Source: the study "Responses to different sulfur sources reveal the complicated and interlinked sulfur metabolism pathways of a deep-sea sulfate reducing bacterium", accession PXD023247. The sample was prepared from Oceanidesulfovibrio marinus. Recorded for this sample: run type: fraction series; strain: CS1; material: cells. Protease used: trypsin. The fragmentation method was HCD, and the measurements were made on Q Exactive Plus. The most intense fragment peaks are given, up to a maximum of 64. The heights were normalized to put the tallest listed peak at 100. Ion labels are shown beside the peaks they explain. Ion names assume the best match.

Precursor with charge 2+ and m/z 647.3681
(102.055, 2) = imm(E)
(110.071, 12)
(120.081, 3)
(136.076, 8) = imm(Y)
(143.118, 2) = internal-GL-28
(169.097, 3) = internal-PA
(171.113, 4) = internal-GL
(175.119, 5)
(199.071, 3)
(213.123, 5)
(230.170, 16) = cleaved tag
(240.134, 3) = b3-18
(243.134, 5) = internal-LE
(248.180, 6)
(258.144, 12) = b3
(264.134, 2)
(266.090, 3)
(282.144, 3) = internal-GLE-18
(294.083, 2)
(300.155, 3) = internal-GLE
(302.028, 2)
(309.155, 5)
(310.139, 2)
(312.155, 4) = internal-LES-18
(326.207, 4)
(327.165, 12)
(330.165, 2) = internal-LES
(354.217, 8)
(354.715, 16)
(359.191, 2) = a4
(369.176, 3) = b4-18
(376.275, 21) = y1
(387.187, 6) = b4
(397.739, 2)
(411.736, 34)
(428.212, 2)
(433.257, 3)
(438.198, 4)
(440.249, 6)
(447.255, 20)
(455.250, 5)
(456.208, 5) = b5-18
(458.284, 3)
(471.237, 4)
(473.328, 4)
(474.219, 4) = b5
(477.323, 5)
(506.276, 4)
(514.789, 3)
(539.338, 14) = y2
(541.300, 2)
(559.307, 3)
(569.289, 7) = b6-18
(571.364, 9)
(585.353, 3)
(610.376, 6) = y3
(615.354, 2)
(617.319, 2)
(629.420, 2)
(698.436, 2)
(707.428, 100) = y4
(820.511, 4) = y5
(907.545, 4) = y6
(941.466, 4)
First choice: SGLESLPAYK(+229.16) (confidence 99%)
Error: +2.9 ppm
Intensity explained: 53%
Bonds covered: 7 of 9
Measured neutral mass: 1292.722 Da
Order taken from the database: S1-L3